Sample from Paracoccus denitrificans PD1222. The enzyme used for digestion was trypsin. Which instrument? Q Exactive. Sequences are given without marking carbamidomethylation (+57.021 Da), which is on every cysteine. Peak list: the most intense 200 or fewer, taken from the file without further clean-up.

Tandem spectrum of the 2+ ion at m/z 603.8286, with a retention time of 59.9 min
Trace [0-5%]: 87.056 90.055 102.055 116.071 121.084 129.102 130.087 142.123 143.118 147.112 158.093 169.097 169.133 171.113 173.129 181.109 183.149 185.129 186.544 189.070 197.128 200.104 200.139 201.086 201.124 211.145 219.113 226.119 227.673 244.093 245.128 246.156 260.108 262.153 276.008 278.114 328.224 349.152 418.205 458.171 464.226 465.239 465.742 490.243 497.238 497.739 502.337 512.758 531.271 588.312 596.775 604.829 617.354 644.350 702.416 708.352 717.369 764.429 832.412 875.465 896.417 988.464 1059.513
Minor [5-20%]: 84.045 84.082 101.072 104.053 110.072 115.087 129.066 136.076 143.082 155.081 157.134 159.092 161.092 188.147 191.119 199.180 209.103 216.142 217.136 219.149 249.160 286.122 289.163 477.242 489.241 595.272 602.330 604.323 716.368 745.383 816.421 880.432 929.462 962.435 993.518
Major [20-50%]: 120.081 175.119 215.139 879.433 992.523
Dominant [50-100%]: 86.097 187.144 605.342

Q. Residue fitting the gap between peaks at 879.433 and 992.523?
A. They sit 113.090 apart, and that matches leucine or isoleucine (L/I) (residue mass 113.084).

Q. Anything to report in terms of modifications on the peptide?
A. None to report.

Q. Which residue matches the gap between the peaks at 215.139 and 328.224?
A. That is a gap of 113.085, so it matches leucine or isoleucine (L/I) (residue mass 113.084).

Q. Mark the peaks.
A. 175.12 -> y1 +R, 289.16 -> y2 +N, 418.21 -> y3 +E, 489.24 -> y4 +A, 716.37 -> y6 +NI, 879.43 -> y7 +Y, 992.52 -> y8 +L, 215.14 -> b2 +TL, 328.22 -> b3 +L, 158.09 -> y1-NH3, 197.13 -> b2-H2O, 187.14 -> a2, 157.13 -> int(IA-CO), 185.13 -> int(IA), 201.09 -> int(AE), 244.09 -> int(EN), 278.11 -> int(YN), 84.05 -> immonium E-H2O, 86.10 -> immonium L/I, 87.06 -> immonium N, 102.06 -> immonium E, 136.08 -> immonium Y, 188.15 -> a2 iso1, 216.14 -> b2 iso1, 490.24 -> y4 iso1, 717.37 -> y6 iso1, 880.43 -> y7 iso1, 993.52 -> y8 iso1

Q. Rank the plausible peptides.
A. TLLYNIAENR (confident, 99%)

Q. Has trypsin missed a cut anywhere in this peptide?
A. No.